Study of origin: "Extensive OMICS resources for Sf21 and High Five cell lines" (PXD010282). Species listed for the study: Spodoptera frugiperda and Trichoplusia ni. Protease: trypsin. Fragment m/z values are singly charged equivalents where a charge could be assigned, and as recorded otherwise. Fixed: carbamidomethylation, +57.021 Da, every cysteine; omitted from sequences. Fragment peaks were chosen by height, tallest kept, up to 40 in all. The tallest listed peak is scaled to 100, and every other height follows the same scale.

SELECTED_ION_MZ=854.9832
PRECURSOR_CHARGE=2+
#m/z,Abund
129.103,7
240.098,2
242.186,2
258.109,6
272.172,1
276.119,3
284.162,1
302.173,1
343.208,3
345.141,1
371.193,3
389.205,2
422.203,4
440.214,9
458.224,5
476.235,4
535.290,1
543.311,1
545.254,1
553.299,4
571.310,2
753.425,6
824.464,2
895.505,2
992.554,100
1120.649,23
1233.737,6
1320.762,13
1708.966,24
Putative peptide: SSTISLKPAAPLAEAPR
Certainty: 0.99
Also possible: none
PTMs: none
Monoisotopic mass: 1707.9519 Da
Precursor error: -0.1 ppm
Backbone bonds with an ion: 10 of 16
Taxon: Trichoplusia ni
Neutral mass: 1707.952 Da
Residues the ladder does not order: S1-T3, P11-E14, P16-R17
Peak assignments: LK internal at 242.186; b3-H2O at 258.109; y2 at 272.172; b3 at 276.119; STI-H2O internal at 284.162; STI internal at 302.173; y3 at 343.208; b4-H2O at 371.193; b4 at 389.205; b5-H2O at 458.224; b5 at 476.235; b6-H2O at 571.310; y7 at 753.425; y8 at 824.464; y9 at 895.505; y10 at 992.554; y11 at 1120.649; y12 at 1233.737; y13 at 1320.762; precursor at 1708.966